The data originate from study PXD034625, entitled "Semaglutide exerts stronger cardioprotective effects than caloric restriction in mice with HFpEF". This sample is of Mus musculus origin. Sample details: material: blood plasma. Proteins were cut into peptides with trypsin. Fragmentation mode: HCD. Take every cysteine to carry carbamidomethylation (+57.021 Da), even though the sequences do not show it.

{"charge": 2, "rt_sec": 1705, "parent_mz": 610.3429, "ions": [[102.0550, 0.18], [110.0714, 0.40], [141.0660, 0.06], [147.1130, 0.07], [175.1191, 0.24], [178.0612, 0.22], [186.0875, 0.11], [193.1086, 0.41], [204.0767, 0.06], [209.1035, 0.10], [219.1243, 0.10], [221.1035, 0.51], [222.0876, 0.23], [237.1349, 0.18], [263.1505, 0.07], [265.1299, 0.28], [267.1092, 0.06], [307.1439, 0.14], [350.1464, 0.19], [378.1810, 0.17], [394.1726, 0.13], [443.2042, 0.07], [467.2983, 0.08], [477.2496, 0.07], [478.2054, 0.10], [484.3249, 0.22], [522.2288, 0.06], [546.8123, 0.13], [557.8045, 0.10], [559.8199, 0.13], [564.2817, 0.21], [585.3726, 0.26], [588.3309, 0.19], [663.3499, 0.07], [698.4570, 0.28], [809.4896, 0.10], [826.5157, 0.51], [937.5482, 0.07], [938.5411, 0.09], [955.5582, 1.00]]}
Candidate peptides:
#1 [+26.0157]-THEQLTPLVR (fair)
Neutral mass: 1218.671 Da
Peak assignments: 102.06 [immonium E] | 110.07 [immonium H] | 175.12 [y1] | 237.13 [a2] | 265.13 [b2] | 267.11 [int HE] | 394.17 [b3] | 467.30 [y4-17] | 484.32 [y4] | 522.23 [b4] | 546.81 [y9^2+] | 585.37 [y5] | 698.46 [y6] | 809.49 [y7-17] | 826.52 [y7] | 937.55 [y8-18] | 955.56 [y8]